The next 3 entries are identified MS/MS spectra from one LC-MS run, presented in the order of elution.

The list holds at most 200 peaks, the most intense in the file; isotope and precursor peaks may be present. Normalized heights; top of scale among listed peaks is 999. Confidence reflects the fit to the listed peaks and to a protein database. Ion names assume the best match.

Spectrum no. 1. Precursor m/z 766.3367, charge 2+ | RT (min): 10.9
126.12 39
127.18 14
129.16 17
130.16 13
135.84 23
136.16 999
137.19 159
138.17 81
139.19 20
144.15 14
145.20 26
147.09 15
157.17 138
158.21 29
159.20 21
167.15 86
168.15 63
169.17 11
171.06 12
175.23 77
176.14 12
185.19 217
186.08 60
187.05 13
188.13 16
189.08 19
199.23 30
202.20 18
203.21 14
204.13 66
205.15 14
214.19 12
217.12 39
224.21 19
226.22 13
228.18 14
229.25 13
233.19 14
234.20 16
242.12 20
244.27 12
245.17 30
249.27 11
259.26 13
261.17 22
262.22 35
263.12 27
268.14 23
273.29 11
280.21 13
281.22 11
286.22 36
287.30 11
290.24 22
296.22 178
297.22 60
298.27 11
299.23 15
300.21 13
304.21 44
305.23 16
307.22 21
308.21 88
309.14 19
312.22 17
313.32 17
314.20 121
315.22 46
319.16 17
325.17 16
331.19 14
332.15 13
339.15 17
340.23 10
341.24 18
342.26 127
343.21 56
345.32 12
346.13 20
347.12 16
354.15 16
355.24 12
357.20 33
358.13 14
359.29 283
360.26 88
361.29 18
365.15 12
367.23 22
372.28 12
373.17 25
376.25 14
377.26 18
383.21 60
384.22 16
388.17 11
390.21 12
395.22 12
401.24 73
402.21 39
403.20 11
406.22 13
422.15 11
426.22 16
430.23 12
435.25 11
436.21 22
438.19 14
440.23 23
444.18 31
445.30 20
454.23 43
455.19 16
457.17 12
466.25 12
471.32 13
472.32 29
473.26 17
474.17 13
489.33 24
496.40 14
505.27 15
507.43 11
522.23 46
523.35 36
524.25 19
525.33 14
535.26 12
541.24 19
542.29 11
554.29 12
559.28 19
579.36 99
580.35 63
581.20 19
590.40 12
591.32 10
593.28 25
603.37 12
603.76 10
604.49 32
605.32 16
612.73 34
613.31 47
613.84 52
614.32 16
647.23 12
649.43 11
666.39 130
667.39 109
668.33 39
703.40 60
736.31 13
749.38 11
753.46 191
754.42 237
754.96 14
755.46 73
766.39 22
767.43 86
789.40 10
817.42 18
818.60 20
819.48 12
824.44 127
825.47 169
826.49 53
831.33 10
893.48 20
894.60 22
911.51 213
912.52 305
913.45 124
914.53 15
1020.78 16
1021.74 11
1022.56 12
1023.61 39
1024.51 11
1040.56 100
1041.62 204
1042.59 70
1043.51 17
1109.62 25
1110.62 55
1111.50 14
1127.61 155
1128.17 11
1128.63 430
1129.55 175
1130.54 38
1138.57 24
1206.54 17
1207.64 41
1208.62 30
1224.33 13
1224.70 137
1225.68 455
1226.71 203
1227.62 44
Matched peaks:
mz,ion
175.23,y1
262.22,y2
359.29,y3
579.36,y5
666.39,y6
753.46,y7
824.44,y8
911.51,y9
1040.56,y10
1127.61,y11
1224.70,y12
145.20,b2
308.21,b3
157.17,y1-H2O
245.17,y2-NH3
342.26,y3-NH3
1023.61,y10-NH3
1109.62,y11-H2O
1110.62,y11-NH3
1207.64,y12-NH3
290.24,b3-H2O
593.28,a6
136.16,imm Y
360.26,y3 isotope
1024.51,y10-NH3 isotope
1111.50,y11-NH3 isotope
1208.62,y12-NH3 isotope
Rank 1: SGYPSESASSGYPSR (confidence 99%)
PTMs: none; Explained intensity: 33%; Backbone bonds with an ion: 12 of 14; From protein: Collagen alpha-1(IV) chain isoform X1 (LOC725926, A0A7M7G9D4); Location: 200-214; Specificity: one end was not made by the enzyme

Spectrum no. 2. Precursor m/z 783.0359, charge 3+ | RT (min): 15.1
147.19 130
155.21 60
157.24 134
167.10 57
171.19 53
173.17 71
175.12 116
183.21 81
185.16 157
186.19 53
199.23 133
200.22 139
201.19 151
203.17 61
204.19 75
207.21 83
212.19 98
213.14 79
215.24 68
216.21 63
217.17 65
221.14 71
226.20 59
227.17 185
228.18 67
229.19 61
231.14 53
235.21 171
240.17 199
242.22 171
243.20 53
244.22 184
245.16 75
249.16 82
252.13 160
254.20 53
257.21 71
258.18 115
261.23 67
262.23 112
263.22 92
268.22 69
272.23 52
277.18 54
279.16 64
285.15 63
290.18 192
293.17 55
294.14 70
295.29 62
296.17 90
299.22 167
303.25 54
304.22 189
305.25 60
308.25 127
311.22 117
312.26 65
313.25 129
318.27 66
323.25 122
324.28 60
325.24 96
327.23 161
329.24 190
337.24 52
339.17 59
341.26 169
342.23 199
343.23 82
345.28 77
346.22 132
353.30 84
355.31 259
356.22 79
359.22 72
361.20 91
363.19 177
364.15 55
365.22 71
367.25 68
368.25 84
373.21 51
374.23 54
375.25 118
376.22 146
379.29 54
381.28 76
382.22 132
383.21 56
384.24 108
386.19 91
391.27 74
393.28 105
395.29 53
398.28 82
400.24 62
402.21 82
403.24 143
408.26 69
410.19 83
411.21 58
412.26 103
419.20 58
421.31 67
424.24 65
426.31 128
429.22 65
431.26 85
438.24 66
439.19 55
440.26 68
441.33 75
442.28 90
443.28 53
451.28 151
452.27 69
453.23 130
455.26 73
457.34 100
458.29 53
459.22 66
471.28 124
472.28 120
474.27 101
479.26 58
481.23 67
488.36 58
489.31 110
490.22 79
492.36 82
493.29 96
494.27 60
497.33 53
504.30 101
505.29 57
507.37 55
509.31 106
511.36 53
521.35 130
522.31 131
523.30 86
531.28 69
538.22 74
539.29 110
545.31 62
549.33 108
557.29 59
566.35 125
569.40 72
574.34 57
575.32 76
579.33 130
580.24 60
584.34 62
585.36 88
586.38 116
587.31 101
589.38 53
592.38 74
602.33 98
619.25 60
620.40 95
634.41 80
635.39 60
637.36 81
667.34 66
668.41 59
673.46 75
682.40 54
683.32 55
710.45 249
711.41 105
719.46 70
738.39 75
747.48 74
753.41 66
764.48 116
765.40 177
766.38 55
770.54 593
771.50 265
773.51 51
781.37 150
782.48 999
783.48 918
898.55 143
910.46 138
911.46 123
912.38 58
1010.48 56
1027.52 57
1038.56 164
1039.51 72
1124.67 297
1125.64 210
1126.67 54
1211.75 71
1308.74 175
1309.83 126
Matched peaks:
mz,ion
175.12,y1
376.22,y3
489.31,y4
586.38,y5
673.46,y6
770.54,y7
898.55,y8
1027.52,y9
1124.67,y10
1211.75,y11
1308.74,y12
252.13,b2
323.25,b3
451.28,b4
522.31,b5
579.33,b6
290.18,b6++
710.45,b7
910.46,b9
1038.56,b10
504.30,b5-H2O
580.24,b6 isotope
711.41,b7 isotope
771.50,y7 isotope
1039.51,b10 isotope
1125.64,y10 isotope
1309.83,y12 isotope
Rank 1: NHAQAGMAEQPSPEQPSPISNR as its M+1 isotope (confidence 99%)
PTMs: none; Explained intensity: 20%; Backbone bonds with an ion: 18 of 21; From protein: Membralin isoform X1 (LOC551846, A0A7M7RAB7); Location: 545-566

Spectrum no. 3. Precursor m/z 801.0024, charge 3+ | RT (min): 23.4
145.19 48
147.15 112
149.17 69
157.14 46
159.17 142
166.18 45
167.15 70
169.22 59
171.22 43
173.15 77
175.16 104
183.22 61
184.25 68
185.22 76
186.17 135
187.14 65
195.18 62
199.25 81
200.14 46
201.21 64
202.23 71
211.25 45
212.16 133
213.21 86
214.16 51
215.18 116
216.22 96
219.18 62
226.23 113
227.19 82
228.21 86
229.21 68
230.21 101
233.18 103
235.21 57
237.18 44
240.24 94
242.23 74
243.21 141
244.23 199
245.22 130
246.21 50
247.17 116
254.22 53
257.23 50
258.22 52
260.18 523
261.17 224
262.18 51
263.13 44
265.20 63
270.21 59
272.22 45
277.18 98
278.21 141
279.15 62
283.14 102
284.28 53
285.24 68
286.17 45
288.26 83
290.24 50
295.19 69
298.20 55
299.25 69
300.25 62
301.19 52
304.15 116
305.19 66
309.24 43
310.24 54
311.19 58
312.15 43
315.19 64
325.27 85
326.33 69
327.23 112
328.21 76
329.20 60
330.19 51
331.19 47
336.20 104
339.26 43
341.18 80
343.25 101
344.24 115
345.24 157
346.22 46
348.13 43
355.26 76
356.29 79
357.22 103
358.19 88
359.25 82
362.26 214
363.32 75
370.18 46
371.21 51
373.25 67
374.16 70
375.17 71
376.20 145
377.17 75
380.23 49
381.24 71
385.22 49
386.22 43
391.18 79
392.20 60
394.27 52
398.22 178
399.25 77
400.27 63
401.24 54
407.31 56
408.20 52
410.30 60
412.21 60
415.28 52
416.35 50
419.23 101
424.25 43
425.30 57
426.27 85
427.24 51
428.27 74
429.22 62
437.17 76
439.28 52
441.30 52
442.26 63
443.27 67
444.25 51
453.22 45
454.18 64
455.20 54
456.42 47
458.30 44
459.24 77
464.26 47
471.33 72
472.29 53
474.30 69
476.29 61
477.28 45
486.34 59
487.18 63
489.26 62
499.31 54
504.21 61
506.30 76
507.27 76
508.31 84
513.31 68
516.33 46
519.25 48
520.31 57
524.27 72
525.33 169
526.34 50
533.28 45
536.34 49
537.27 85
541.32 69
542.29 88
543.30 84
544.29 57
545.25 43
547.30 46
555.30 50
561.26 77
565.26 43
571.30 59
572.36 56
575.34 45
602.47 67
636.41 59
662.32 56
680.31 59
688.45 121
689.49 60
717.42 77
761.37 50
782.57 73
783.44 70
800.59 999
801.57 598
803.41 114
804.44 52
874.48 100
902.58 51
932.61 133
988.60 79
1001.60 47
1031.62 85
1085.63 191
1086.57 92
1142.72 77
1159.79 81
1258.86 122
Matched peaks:
mz,ion
147.15,y1
261.17,y2
362.26,y3
525.33,y4
688.45,y5
803.41,y6
874.48,y7
1085.63,y9
173.15,b2
336.20,b3
437.17,b4
565.26,b5
680.31,b6
244.23,y2-NH3
419.23,b4-H2O
547.30,b5-H2O
662.32,b6-H2O
761.37,b7-H2O
363.32,y3 isotope
526.34,y4 isotope
689.49,y5 isotope
804.44,y6 isotope
1086.57,y9 isotope
Rank 1: DGYTQDVYNSGDPNADYYTNK as its M+1 isotope (confidence 99%)
PTMs: none; Explained intensity: 14%; Backbone bonds with an ion: 13 of 20; From protein: RNA-binding protein Rsf1 (LOC413508, A0A7M7GR96); Location: 156-176

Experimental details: Species sampled: Apis mellifera. Sample conditions: material: hemocytes; extract: cell-surface tryptic shaving peptides. Protease used: trypsin. Instrument: Orbitrap Exploris 240; fragmentation: HCD. The fragment scans are low resolution (about ±0.5 m/z).